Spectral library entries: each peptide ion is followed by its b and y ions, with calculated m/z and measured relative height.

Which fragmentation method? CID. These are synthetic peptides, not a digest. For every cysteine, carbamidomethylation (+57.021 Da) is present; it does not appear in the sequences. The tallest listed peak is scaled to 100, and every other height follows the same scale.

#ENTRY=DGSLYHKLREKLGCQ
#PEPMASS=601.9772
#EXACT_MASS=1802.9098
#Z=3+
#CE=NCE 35
260.088	7 = b3
307.107	2 = y2
364.129	5 = y3
373.172	5 = b4
445.729	9 = y7^2
477.213	5 = y4
502.271	25 = y8^2
536.235	11 = b5
566.319	34 = y9^2
634.848	100 = y10^2
664.359	11 = b11^2
673.294	11 = b6
716.380	98 = y11^2
720.902	18 = b12^2
734.350	7 = y6
749.412	14 = b13^2
772.922	32 = y12^2
801.389	7 = b7
816.438	32 = y13^2
829.428	82 = b14^2
844.949	11 = y14^2
1003.535	5 = y8
END

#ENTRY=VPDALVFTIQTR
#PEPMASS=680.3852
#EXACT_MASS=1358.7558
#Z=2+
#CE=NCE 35
276.167	4 = y2
312.155	4 = b3
383.193	9 = b4
404.225	12 = y3
489.293	1 = y8^2
496.277	34 = b5
517.309	18 = y4
582.325	4 = y10^2
595.345	35 = b6
618.357	32 = y5
630.851	42 = y11^2
742.413	11 = b7
765.425	100 = y6
843.461	3 = b8
864.494	70 = y7
956.545	4 = b9
977.578	20 = y8
1048.615	7 = y9
1084.604	3 = b10
1163.642	11 = y10
1260.695	2 = y11
END

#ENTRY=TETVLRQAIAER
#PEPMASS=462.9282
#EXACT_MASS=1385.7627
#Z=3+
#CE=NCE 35
231.098	20 = b2
244.645	2 = y4^2
332.145	3 = b3
350.703	8 = b6^2
375.199	10 = y3
414.732	6 = b7^2
422.243	7 = y7^2
431.214	2 = b4
450.251	17 = b8^2
478.785	22 = y8^2
488.283	10 = y4
506.793	4 = b9^2
528.320	19 = y9^2
559.320	3 = y5
578.844	100 = y10^2
643.365	4 = y11^2
687.378	5 = y6
END

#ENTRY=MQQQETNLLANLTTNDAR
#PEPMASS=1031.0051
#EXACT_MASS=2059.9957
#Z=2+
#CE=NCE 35
576.274	33 = y5
645.266	11 = b5
677.321	67 = y6
790.405	33 = y7
860.357	11 = b7
901.456	33 = y16^2
904.448	89 = y8
973.441	44 = b8
975.485	100 = y9
1086.525	44 = b9
1088.569	67 = y10
1157.562	22 = b10
1201.654	22 = y11
1271.605	11 = b11
1315.696	22 = y12
1384.689	44 = b12
1416.744	22 = y13
1886.891	11 = b17
END

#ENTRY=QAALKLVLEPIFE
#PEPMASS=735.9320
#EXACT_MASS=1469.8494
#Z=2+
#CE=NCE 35
271.140	2 = b3
295.129	24 = y2
384.224	3 = b4
408.213	2 = y3
419.281	1 = b8^2
483.803	2 = b9^2
505.266	100 = y4
512.319	2 = b5
532.329	6 = b10^2
544.324	2 = y9^2
588.871	16 = b11^2
600.866	12 = y10^2
625.403	9 = b6
634.308	51 = y5
636.384	4 = y11^2
662.405	52 = b12^2
671.903	7 = y12^2
724.472	26 = b7
747.392	13 = y6
837.556	48 = b8
846.461	5 = y7
959.545	7 = y8
966.598	79 = b9
1063.651	1 = b10
1087.640	6 = y9
1176.735	31 = b11
1200.724	2 = y10
1271.761	4 = y11
1323.803	1 = b12
END

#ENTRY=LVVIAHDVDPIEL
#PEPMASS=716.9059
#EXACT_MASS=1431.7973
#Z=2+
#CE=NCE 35
261.145	5 = y2
424.255	1 = b8^2
469.235	1 = y8^2
471.281	18 = y4
481.769	1 = b9^2
530.295	9 = b10^2
561.295	1 = y10^2
586.308	29 = y5
610.830	3 = y11^2
633.408	4 = b6
651.359	100 = b12^2
660.364	11 = y12^2
685.377	10 = y6
748.435	2 = b7
800.404	2 = y7
847.504	14 = b8
937.463	3 = y8
962.531	39 = b9
1008.500	7 = y9
1059.583	3 = b10
1121.584	1 = y10
1172.667	31 = b11
1220.652	1 = y11
1301.710	1 = b12
END

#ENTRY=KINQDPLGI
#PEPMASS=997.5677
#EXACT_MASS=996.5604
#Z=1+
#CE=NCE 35
356.229	2 = b3
399.260	10 = y4
484.288	3 = b4
514.287	3 = y5
599.315	100 = b5
642.346	2 = y6
756.389	4 = y7
809.452	25 = b7
866.473	17 = b8
869.473	4 = y8
END

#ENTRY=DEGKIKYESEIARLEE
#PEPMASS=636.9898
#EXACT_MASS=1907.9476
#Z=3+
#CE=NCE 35
215.600	1 = b4^2
245.077	14 = b2
277.103	2 = y2
302.098	3 = b3
365.708	5 = y6^2
390.187	2 = y3
417.721	3 = b7^2
430.193	7 = b4
473.746	9 = y8^2
482.243	6 = b8^2
525.759	12 = b9^2
538.267	3 = y9^2
543.277	19 = b5
546.288	23 = y4
590.280	15 = b10^2
617.325	85 = y5
619.799	26 = y10^2
646.822	6 = b11^2
671.372	8 = b6
682.341	6 = b12^2
683.846	13 = y11^2
730.409	68 = y6
740.388	51 = y12^2
760.391	21 = b13^2
804.436	7 = y13^2
816.933	20 = b14^2
832.946	100 = y14^2
834.436	23 = b7
859.452	21 = y7
881.455	71 = b15^2
897.468	2 = y15^2
946.484	41 = y8
963.478	9 = b8
1050.510	3 = b9
1075.527	7 = y9
1179.553	4 = b10
1238.590	6 = y10
END

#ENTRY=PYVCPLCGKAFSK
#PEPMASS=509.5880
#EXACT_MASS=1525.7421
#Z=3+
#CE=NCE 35
147.113	2 = y1
191.110	2 = y3^2
226.629	1 = y4^2
234.145	4 = y2
261.123	23 = b2
319.187	3 = y6^2
360.192	7 = b3
381.213	4 = y3
399.202	7 = y7^2
452.250	10 = y4
455.744	4 = y8^2
504.271	6 = y9^2
520.222	11 = b4
573.775	3 = b10^2
580.345	2 = y5
584.286	43 = y10^2
617.275	8 = b5
633.820	100 = y11^2
637.367	10 = y6
647.310	3 = b11^2
690.826	4 = b12^2
715.352	45 = y12^2
730.359	6 = b6
797.397	14 = y7
890.390	2 = b7
1007.534	14 = y9
END

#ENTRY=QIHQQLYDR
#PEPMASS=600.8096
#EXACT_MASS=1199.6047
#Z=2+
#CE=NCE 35
480.238	100 = y7^2
694.352	17 = y5
822.410	33 = y6
959.469	50 = y7
END

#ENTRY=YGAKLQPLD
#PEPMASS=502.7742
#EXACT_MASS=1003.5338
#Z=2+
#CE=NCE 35
221.092	4 = b2
247.129	3 = y2
292.129	2 = b3
344.182	58 = y3
379.713	41 = b7^2
420.224	3 = b4
421.243	2 = y8^2
436.255	100 = b8^2
472.240	6 = y4
533.308	5 = b5
585.324	1 = y5
661.367	70 = b6
713.419	4 = y6
758.420	2 = b7
784.456	5 = y7
841.478	3 = y8
871.504	3 = b8
END

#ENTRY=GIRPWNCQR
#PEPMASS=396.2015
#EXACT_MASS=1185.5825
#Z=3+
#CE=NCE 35
171.113	14 = b2
175.119	3 = y1
232.108	7 = y3^2
289.129	9 = y4^2
303.178	14 = y2
305.677	10 = b5^2
327.214	10 = b3
362.698	52 = b6^2
430.695	16 = y6^2
442.713	14 = b7^2
463.208	48 = y3
506.743	4 = b8^2
508.746	100 = y7^2
577.251	10 = y4
610.346	7 = b5
724.389	3 = b6
END

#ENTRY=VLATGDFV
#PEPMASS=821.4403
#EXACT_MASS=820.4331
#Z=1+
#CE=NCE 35
265.155	2 = y2
284.197	2 = b3
385.245	5 = b4
442.266	2 = b5
538.251	37 = y5
557.293	22 = b6
609.288	36 = y6
704.361	100 = b7
722.372	3 = y7
END